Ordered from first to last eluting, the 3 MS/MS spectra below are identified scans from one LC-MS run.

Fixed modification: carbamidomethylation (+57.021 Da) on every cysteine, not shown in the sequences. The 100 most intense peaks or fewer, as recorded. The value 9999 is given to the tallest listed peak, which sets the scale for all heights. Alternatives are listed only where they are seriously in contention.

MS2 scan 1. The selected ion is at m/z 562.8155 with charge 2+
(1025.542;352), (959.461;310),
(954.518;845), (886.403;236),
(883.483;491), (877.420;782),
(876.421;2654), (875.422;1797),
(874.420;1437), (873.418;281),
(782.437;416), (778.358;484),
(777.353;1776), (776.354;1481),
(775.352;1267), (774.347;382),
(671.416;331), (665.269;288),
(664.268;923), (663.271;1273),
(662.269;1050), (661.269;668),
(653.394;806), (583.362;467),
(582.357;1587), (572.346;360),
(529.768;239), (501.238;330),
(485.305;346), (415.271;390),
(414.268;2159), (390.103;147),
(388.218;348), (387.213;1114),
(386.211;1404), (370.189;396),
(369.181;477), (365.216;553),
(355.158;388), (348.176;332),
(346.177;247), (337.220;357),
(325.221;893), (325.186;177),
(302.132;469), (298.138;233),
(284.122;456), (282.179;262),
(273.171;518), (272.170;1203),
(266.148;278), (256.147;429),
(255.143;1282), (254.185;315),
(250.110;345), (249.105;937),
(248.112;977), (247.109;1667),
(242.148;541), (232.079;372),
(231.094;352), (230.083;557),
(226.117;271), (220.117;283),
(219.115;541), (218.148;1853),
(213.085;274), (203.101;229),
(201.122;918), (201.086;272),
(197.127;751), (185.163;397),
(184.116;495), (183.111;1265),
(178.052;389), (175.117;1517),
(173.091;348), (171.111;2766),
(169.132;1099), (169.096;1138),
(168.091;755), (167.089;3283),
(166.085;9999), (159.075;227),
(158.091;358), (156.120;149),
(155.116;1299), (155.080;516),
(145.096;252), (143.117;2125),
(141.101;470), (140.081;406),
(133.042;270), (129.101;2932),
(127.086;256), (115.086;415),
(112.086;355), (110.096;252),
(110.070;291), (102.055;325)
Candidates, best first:
  VAATEAPAPVKA [almost certain]
PTMs: none | Error: -6.5 ppm | Matched intensity: 23%
Fragment annotation: immonium E 102.055; a2 143.117; b2 171.111; y2-NH3 201.122; y2 218.148; b3 242.148; internal PAP 266.148; internal ATE-H2O 284.122; internal EAP 298.138; internal ATE 302.132; b4-H2O 325.186; internal PVK 325.221; internal PAPV 365.216; y4 414.268; y4 isotope 415.271; y5 485.305; y6 582.357; y6 isotope 583.362; y7 653.394; y8 782.437; y9 883.483; y10 954.518

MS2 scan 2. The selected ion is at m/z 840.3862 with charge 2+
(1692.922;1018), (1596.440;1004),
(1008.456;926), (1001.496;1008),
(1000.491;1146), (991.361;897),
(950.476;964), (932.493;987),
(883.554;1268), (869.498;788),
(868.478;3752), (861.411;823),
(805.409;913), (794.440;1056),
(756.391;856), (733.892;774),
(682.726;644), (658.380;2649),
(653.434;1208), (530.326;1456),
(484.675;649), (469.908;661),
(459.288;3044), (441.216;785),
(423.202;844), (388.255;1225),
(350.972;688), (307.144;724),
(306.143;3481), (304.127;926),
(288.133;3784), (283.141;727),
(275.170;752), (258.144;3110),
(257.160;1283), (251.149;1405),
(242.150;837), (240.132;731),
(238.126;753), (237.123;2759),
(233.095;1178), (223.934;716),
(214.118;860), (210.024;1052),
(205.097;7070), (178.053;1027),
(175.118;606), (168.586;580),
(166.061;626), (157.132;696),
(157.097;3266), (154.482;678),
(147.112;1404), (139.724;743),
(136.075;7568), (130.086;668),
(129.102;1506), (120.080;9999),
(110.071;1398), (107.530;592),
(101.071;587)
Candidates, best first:
  FGTYFDGSM[Oxidation]GAAALQK [almost certain]
PTMs: oxidation on M9 | Error: -4.9 ppm | Matched intensity: 55%
Fragment annotation: immonium Q 101.071; immonium F 120.080; y1-H2O 129.102; y1-NH3 130.086; immonium Y 136.075; y1 147.112; b2 205.097; internal AAA 214.118; internal LQ 242.150; y2-H2O 257.160; y2-NH3 258.144; y2 275.170; b3-H2O 288.133; b3 306.143; b3 isotope 307.144; y3 388.255; y4 459.288; y5 530.326; y7 658.380; y8 805.409

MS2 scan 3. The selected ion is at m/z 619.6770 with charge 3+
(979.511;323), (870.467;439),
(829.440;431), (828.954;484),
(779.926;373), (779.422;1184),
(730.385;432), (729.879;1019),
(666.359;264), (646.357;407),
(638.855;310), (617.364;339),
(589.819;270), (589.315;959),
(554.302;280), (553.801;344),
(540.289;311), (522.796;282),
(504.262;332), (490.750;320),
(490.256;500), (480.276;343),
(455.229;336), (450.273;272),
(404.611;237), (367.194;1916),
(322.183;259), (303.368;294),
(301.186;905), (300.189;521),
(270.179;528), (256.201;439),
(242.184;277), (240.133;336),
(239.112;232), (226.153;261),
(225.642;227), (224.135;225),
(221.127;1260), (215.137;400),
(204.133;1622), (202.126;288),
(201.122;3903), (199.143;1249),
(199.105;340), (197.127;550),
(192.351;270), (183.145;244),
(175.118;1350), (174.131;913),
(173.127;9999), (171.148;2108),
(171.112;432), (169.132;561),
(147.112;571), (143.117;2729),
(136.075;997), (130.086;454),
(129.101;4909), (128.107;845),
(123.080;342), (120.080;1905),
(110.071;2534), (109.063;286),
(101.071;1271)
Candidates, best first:
  TVVVAVEDRVTHALYGK [almost certain]
PTMs: none | Error: -3.5 ppm | Matched intensity: 68%
Fragment annotation: immonium H 110.071; y1-H2O 129.101; y1-NH3 130.086; immonium Y 136.075; internal VA-CO 143.117; y1 147.112; internal VA 171.112; internal VV-CO 171.148; a2 173.127; a2 isotope 174.131; internal VV 199.143; b2 201.122; b2 isotope 202.126; y2 204.133; internal TH 239.112; internal VVA 270.179; b3 300.189; internal HAL 322.183; y3 367.194; y4 480.276; y9++ 522.796; y13++ 729.879; y13++ isotope 730.385; y14++ 779.422; y14++ isotope 779.926; y15++ 828.954; y8-H2O 870.467

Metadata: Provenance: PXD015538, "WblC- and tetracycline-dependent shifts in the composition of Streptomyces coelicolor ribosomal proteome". Sample organism: Streptomyces coelicolor A3(2). YEME cultures treated with 0.25 µg/ml tetracycline for 2 h; 70S ribosomes purified by sucrose gradient, urea denatured, reduced, alkylated, trypsin digested, C18 cleaned; nanoLC C18 100 min gradient, Q Exactive HCD, label-free quantification in MaxQuant. Conditions of this sample: strain: A3(2); material: 70S ribosome fraction; genotype: wblC deletion mutant; treatment: tetracycline; dose: 0.25 µg/ml; time: 2 h. Peptides were generated by digestion with trypsin. These are HCD spectra acquired on Q Exactive.